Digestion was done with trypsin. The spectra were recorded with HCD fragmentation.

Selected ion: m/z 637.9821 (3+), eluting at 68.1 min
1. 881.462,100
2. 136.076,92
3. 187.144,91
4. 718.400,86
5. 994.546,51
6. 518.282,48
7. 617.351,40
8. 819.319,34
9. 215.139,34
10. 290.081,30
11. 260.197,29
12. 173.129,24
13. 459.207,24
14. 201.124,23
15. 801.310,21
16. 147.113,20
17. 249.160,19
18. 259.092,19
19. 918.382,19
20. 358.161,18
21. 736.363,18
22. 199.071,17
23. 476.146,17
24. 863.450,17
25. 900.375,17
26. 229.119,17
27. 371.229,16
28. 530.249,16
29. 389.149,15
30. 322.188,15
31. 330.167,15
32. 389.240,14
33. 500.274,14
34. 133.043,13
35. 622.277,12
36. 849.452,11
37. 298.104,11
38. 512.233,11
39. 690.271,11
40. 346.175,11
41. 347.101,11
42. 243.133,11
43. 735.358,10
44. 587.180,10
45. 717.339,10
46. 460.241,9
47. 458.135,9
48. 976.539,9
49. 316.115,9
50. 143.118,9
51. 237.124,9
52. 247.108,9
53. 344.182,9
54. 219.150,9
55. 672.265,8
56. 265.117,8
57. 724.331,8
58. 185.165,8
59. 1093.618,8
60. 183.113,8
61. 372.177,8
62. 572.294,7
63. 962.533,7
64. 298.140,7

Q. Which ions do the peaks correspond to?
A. 133.043 is immonium C(cam); 136.076 is immonium Y; 147.113 is y1; 173.129 is int(TV-CO); 183.113 is int(TV-H2O); 187.144 is a2; 201.124 is int(TV); 215.139 is b2; 229.119 is int(EV); 237.124 is int(YT-CO); 243.133 is int(LE); 247.108 is int(YT-H2O); 259.092 is int(EE); 260.197 is y2; 265.117 is int(YT); 290.081 is int(EC[+57.0215]); 298.104 is int(EGE-H2O); 316.115 is int(EGE); 330.167 is int(TVE); 344.182 is b3; 347.101 is int(GEC[+57.0215]); 358.161 is int(VEE); 371.229 is y3-H2O; 372.177 is int(EEI); 389.149 is int(C[+57.0215]EV); 389.240 is y3; 459.207 is int(TVEE); 476.146 is int(EGEC[+57.0215]); 500.274 is y4-H2O; 512.233 is b5-H2O; 518.282 is y4; 530.249 is b5; 617.351 is y5; 672.265 is b6-H2O; 690.271 is b6; 718.400 is y6; 801.310 is b7-H2O; 819.319 is b7; 863.450 is y7-H2O; 881.462 is y7; 900.375 is b8-H2O; 918.382 is b8; 976.539 is y8-H2O; 994.546 is y8; 1093.618 is y9

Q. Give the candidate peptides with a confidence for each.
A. TLEGEC[+57.0215]EVLYTVEEIK
Match confidence: secure

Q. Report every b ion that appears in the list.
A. b2, b3, b5, b6, b7 and b8.